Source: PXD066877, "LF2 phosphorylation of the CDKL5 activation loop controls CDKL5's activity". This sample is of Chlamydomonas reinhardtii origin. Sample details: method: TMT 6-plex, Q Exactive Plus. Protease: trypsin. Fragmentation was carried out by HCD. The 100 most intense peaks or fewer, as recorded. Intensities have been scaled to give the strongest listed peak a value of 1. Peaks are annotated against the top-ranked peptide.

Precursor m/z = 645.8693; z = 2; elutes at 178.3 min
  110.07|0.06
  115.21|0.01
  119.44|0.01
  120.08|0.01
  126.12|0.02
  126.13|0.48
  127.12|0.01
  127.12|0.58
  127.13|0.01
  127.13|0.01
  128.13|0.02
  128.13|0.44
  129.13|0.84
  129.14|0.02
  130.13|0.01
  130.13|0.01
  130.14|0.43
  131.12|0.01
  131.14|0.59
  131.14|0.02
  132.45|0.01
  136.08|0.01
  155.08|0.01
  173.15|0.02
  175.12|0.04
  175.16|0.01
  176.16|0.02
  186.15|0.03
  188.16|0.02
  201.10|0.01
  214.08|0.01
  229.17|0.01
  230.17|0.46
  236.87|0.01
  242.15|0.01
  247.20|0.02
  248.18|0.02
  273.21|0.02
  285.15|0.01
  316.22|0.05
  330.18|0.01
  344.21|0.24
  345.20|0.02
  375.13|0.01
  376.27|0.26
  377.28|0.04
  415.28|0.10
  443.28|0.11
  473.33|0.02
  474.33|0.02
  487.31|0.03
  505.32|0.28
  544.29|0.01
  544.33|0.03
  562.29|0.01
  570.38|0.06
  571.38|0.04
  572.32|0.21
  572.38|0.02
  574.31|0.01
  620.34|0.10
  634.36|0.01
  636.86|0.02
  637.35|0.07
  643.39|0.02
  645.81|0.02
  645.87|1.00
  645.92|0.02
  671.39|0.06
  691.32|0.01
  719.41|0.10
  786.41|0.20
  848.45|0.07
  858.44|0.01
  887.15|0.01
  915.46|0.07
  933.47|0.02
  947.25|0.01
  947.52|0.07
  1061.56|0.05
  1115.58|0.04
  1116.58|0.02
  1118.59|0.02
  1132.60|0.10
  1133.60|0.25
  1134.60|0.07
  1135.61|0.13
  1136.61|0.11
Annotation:
376.27	y1 +K(tmt)
505.32	y2 +E
620.34	y3 +D
719.41	y4 +V
848.45	y5 +E
947.52	y6 +V
344.21	b1 +(tmt)-N
443.28	b2 +V
572.32	b3 +E
671.39	b4 +V
786.41	b5 +D
915.46	b6 +E
487.31	y2-H2O
316.22	a1
415.28	a2
544.33	a3
643.39	a4
636.86	p-H2O²⁺
637.35	p-NH3²⁺
645.87	p²⁺
230.17	tag ion
126.12	tag reporter
126.13	tag reporter
127.12	tag reporter
127.12	tag reporter
127.13	tag reporter
127.13	tag reporter
128.13	tag reporter
128.13	tag reporter
129.13	tag reporter
129.14	tag reporter
130.13	tag reporter
130.13	tag reporter
130.14	tag reporter
131.14	tag reporter
131.14	tag reporter
377.28	y1 iso1
Likeliest peptide: (tmt)-NVEVDEK(tmt)
Reliability: confident, 99%
Modifications: a TMT 6/10/11-plex tag on the N-terminus and a TMT 6/10/11-plex tag on K7
Elemental formula: C50[13C]8H97N11[15N]2O19
Theoretical neutral mass: 1289.7233 Da
Mass error: +0.6 ppm
Matched intensity: 83%
Backbone bonds with an ion: 6 of 6
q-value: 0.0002
Protein: Uncharacterized protein (CHLRE_16g685573v5, A8JBB0)
Location: 286-292
Organism: Chlamydomonas reinhardtii
Observed mass: 1289.724 Da
Residues whose order the peaks leave open: none